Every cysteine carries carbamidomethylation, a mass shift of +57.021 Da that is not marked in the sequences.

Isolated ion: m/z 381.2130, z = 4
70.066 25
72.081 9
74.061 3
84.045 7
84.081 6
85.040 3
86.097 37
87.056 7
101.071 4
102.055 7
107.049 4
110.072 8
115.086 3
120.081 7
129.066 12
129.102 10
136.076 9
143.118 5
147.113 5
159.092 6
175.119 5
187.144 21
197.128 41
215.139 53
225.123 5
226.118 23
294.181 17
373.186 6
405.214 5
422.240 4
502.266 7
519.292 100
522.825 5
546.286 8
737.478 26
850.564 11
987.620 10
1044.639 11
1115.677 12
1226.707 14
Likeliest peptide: NYEAGHIPLRVPR 0.99
Protein's organism: Nematostella vectensis
Observed mass: 1520.823 Da
Stretches of unproven order: N1-E3, P8-P12
Fragment annotation:
* 70.066 = Imm-P
* 72.081 = Imm-V
* 84.045 = Imm-E-H2O
* 86.097 = Imm-L/I
* 87.056 = a1
* 102.055 = Imm-E
* 110.072 = Imm-H
* 136.076 = Imm-Y
* 175.119 = y1
* 522.825 = y9++
* 737.478 = y6
* 850.564 = y7
* 987.620 = y8
* 1044.639 = y9
* 1115.677 = y10
* 1226.707 = y11-H2O

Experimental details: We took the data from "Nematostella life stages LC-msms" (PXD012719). The sample under study is from Nematostella vectensis. The digesting enzyme was trypsin. The data come from Q Exactive. The peak lists were processed by MaxQuant, which moves fragments of known charge to their 1+ m/z.